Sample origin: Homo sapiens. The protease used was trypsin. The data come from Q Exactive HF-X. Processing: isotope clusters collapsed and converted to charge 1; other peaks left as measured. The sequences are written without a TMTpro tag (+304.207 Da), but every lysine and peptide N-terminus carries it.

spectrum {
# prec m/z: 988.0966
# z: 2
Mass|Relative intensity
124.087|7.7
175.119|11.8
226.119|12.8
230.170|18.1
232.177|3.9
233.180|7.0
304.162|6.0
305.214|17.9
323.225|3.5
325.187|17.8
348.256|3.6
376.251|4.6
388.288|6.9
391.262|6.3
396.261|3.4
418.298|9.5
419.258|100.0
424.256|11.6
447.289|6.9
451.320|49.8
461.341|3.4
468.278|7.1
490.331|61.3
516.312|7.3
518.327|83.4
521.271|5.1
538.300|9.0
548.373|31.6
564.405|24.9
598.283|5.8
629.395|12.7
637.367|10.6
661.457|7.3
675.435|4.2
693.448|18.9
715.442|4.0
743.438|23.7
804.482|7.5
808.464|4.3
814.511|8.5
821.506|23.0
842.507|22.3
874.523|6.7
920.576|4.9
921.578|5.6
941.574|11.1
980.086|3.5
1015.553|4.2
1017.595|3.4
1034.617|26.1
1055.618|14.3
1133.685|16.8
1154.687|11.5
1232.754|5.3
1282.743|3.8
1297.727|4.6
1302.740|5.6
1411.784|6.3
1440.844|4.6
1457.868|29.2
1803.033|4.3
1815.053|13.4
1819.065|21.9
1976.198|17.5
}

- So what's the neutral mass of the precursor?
  Subtract 1.00728 from the m/z and multiply the result by 2: 1974.179 Da.

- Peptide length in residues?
  Its length is 12 residues.

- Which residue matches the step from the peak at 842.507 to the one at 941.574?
  They sit 99.067 apart, and that matches valine (V) (residue mass 99.068).

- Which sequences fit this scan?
  NVPQVVNVQELK (0.99)

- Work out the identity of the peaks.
  226.119 [internal-PQ] | 305.214 [cleaved tag] | 325.187 [internal-VPQ] | 391.262 [a1] | 419.258 [b1] | 424.256 [internal-VPQV] | 451.320 [y1] | 490.331 [a2] | 518.327 [b2] | 538.300 [internal-PQVVN] | 564.405 [y2] | 637.367 [internal-PQVVNV] | 675.435 [y3-H2O] | 693.448 [y3] | 715.442 [a4] | 743.438 [b4] | 804.482 [y4-NH3] | 814.511 [a5] | 821.506 [y4] | 842.507 [b5] | 920.576 [y5] | 921.578 [y5 13C] | 941.574 [b6] | 1017.595 [y6-NH3] | 1034.617 [y6] | 1055.618 [b7] | 1133.685 [y7] | 1154.687 [b8] | 1232.754 [y8] | 1282.743 [b9] | 1411.784 [b10] | 1440.844 [y10-NH3] | 1457.868 [y10]

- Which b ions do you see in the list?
  b1, b2, b4, b5, b6, b7, b8, b9 and b10.